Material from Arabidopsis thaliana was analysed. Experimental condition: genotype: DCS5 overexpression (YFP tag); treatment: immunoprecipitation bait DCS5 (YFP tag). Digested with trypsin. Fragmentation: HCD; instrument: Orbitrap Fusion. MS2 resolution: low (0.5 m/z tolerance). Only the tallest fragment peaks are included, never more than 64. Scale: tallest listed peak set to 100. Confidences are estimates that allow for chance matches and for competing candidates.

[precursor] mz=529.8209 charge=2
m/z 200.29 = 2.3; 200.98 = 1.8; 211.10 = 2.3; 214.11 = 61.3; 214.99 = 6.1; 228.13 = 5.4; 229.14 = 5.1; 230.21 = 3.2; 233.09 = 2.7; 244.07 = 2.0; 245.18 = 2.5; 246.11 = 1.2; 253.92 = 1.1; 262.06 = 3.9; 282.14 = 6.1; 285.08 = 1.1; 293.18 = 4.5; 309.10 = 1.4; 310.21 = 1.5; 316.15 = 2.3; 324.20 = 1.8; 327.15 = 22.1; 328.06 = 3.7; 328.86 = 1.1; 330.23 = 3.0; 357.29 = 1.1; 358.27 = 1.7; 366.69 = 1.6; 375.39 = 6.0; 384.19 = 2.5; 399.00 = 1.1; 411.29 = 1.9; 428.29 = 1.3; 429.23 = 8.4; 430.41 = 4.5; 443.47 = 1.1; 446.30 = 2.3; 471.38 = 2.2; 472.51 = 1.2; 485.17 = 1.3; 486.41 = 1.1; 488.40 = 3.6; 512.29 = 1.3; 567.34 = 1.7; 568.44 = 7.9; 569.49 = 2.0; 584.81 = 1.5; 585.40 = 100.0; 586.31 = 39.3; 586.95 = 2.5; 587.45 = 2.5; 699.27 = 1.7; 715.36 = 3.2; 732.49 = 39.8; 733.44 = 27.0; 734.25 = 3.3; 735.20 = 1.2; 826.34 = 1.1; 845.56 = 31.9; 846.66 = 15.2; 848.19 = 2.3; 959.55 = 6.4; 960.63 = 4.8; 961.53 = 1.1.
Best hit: VNLFPLLSR - 0.99
Elemental formula: C50H83N13O12
Bond coverage: 7 of 8
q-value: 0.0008
Observed mass: 1057.627 Da
Cleavage: one end was not made by the enzyme
Residues whose order the peaks leave open: S8-R9
Peaks accounted for: 214.11 b2, 244.07 y2-H2O, 245.18 y2-NH3, 262.06 y2, 293.18 y5 2+, 327.15 b3, 375.39 y3, 446.30 a4, 488.40 y4, 568.44 y5-NH3, 569.49 y5-NH3 M+1, 585.40 y5, 586.31 y5 M+1, 715.36 y6-NH3, 732.49 y6, 845.56 y7, 846.66 y7 M+1, 959.55 y8, 960.63 y8 M+1